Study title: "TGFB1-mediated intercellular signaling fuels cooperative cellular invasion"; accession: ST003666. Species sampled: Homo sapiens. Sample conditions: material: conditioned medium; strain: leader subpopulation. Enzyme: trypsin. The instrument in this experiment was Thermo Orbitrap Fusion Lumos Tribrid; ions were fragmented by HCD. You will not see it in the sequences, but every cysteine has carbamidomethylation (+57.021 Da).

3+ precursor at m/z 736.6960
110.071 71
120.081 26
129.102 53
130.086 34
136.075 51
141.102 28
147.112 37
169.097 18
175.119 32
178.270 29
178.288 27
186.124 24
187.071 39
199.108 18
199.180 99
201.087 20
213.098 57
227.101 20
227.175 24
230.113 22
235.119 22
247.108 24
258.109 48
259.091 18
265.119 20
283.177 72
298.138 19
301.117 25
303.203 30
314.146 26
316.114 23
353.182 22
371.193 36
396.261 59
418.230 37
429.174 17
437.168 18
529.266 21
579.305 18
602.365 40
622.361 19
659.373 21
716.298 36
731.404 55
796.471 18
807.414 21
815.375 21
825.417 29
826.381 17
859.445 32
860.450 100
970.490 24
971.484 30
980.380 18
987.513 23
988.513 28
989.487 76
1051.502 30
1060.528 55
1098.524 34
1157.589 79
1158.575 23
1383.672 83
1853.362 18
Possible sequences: {"GGGEEPGKLPEPAEEESQVLR": "high"}
Theoretical neutral mass: 2207.0706 Da
Mass error: -2.0 ppm
Share of listed intensity explained: 39%
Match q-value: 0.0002
Organism: Homo sapiens
Measured neutral mass: 2207.066 Da
Interpreted peaks: {"860.450": "y7", "1383.672": "y12", "1157.589": "y10", "989.487": "y8", "283.177": "internal PGK", "396.261": "internal PGKL", "1060.528": "y9", "731.404": "y6", "602.365": "y5", "175.119": "y1", "971.484": "y8-H2O", "1051.502": "b11", "825.417": "b9", "301.117": "b4", "316.114": "internal GEE", "807.414": "b9-H2O", "298.138": "internal EPA", "622.361": "internal PGKLPE", "579.305": "y10++"}